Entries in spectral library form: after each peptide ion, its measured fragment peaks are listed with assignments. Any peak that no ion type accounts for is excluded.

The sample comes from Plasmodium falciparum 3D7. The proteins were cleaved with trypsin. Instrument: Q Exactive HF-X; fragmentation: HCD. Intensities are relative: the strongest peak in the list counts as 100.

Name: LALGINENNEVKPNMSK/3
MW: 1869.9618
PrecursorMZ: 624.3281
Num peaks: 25
129.103 56 y1-H2O+
157.134 80 a2+
185.129 84 b2+
234.146 21 y2+
242.151 15 internal ALG
327.240 9 a4+
355.236 12 b4+
358.138 9 internal NEN
479.231 7 y4+
558.271 8 y5-H2O+
576.282 100 y5+
580.791 8 y10++
645.313 10 y11++
702.334 35 y12++
704.378 26 y6+
787.388 39 y14++
803.451 19 y7+
843.929 9 y15++
844.434 13 y15++ M+1
879.446 7 y16++
932.490 10 y8+
1046.536 10 y9+
1143.548 8 y10-NH3+
1160.570 13 y10+
1403.661 10 y12+
Assignment confidence: 0.99

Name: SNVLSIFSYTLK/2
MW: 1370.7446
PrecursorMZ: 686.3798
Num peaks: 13
120.082 100 Imm-F
129.103 12 y1-H2O+
147.113 7 y1+
202.083 78 b2+
284.125 25 b3-NH3+
301.152 31 b3+
361.247 9 y3+
483.256 5 b5-H2O+
611.341 7 y5+
758.414 13 y6+
871.489 9 y7+
958.535 24 y8+
1071.616 17 y9+
Assignment confidence: 0.99

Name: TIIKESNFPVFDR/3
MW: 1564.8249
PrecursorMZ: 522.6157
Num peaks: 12
120.081 100 Imm-F
175.119 37 y1+
187.144 51 a2+
215.140 21 b2+
317.173 8 y5++
437.216 19 y3+
536.287 20 y4+
633.336 70 y5+
768.429 6 b7-H2O+
780.405 6 y6+
786.443 20 b7+
1110.513 7 y9+
Assignment confidence: 0.99

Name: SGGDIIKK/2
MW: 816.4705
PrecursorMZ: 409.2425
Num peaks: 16
60.045 40 a1+
84.082 66 Imm-K-NH3
86.097 100 Imm-L/I
129.103 76 y1-H2O+
130.087 36 y1-NH3+
145.061 45 b2+
147.113 40 y1+
202.082 17 b3+
242.186 10 internal IK
275.208 22 y2+
317.111 14 b4+
337.215 11 y6++
501.374 12 y4+
616.407 11 y5+
673.423 16 y6+
730.449 14 y7+
Assignment confidence: 0.99

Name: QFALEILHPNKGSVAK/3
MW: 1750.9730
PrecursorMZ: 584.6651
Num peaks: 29
129.103 53 y1-H2O+
130.087 24 y1-NH3+
147.113 32 y1+
215.140 25 internal LE-CO
218.150 19 y2+
243.134 20 internal LE
248.139 25 a2+
314.171 15 internal ALE
315.167 7 internal GSVA
329.160 9 b3-H2O+
330.144 15 b3-NH3+
356.218 7 internal LEI
364.236 9 internal ILH
400.736 18 y8++
461.275 9 y5+
469.264 28 y9++
493.276 8 internal EILH
578.663 34 prec-H2O+++
637.866 17 y12-H2O++
646.870 40 y12++
684.372 23 b6-H2O+
703.414 33 y7+
738.934 29 y14++
797.458 23 b7-H2O+
800.464 100 y8+
812.459 5 y15++
934.517 7 b8-H2O+
937.525 17 y9+
1050.607 7 y10+
Assignment confidence: 0.99

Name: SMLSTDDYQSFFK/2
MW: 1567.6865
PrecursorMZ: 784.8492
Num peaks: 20
120.081 25 Imm-F
129.103 24 y1-H2O+
136.076 57 Imm-Y
147.113 19 y1+
191.086 92 a2+
201.124 20 internal LS
219.081 100 b2+
294.182 12 y2+
332.164 24 b3+
441.252 9 y3+
528.284 23 y4+
639.315 6 y5-NH3+
656.341 9 y5+
819.408 16 y6+
934.431 11 y7+
1049.459 21 y8+
1150.509 25 y9+
1219.517 5 y10-H2O+
1237.541 51 y10+
1350.631 18 y11+
Assignment confidence: 0.99